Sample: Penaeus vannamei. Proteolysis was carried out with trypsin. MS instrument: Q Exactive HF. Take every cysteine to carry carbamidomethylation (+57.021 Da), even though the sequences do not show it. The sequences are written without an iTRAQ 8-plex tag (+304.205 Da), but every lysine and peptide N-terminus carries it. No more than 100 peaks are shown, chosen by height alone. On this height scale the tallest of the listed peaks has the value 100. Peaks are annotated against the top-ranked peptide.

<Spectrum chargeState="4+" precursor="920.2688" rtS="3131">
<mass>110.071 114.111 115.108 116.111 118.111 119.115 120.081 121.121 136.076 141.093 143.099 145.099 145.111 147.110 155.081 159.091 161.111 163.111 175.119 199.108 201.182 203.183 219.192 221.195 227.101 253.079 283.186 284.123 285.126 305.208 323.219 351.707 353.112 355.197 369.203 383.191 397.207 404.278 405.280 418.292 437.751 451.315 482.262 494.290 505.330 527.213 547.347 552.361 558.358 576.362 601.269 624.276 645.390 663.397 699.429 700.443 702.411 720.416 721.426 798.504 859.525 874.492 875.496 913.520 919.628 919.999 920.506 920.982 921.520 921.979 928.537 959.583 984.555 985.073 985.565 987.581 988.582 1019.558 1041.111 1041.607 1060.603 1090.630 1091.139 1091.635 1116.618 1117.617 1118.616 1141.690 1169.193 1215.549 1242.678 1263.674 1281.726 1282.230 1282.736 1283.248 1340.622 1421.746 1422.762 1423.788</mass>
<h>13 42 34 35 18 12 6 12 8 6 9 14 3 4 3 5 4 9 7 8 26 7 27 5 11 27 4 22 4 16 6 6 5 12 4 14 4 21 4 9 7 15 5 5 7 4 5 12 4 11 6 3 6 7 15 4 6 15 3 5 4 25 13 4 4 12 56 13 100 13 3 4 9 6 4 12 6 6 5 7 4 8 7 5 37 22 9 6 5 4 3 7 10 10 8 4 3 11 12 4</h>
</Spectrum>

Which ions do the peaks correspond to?
451.315 y1 +K, 552.361 y2 +T, 699.429 y3 +F, 798.504 y4 +V, 913.520 y5 +D, 1060.603 y6 +F, 1421.746 y9 +PTY, 984.555 y11^2 +NK, 1041.111 y12^2 +I, 1090.630 y13^2 +V, 1281.726 y17^2, 404.278 b1 +V, 505.330 b2 +T, 576.362 b3 +A, 663.397 b4 +S, 720.416 b5 +G, 874.492 b7 +PG, 987.581 b8 +L, 1116.618 b9 +E, 1422.762 y20-NH3^2, 558.358 b3-H2O, 645.390 b4-H2O, 702.411 b5-H2O, 959.583 a8, 284.123 internal PEG, 383.191 internal PEGV, 397.207 internal PGLE, 482.262 internal PEGVV, 527.213 internal TYFD, 136.076 imm. Y, 114.111 reporter, 115.108 reporter, 116.111 reporter, 118.111 reporter, 119.115 reporter, 121.121 reporter, 285.126 internal PEG M+1, 405.280 b1 M+1, 721.426 b5 M+1, 875.496 b7 M+1, 988.582 b8 M+1, 1041.607 y12^2 M+1, 1091.139 y13^2 M+1, 1091.635 y13^2 M+2, 1117.617 b9 M+1, 1118.616 b9 M+2, 1282.230 y17^2 M+1, 1282.736 y17^2 M+2, 1283.248 y17^2 M+3

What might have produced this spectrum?
1. VTASGPGLEPEGVVINKPTYFDVFTK: confident, 99%

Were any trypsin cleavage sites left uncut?
It has none.

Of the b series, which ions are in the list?
b1, b2, b3, b4, b5, b7, b8 and b9.

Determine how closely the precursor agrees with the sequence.
The calculated m/z is 920.2694, so the error is -0.6 ppm.